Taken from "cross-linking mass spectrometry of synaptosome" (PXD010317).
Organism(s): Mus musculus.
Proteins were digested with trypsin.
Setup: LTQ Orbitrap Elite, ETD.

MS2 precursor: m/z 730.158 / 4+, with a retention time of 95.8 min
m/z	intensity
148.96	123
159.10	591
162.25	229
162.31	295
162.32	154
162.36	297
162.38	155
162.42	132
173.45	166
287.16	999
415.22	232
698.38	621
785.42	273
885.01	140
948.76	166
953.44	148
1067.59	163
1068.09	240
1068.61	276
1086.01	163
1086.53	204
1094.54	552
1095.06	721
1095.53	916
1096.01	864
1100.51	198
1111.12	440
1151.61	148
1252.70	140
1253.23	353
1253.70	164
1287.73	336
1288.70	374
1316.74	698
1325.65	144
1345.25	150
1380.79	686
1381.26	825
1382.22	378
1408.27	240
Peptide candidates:
1) SGALGPPTSAPPTLALVPGGAPARPRPQQR 60%
2) other 40%
Measured neutral mass: 2916.603 Da
Labelled peaks: 159.10 is z1, 287.16 is z2, 415.22 is z3, 698.38 is c8, 785.42 is c9, 1111.12 is z22²⁺, 1151.61 is c13, 1252.70 is c27²⁺, 1316.74 is c28²⁺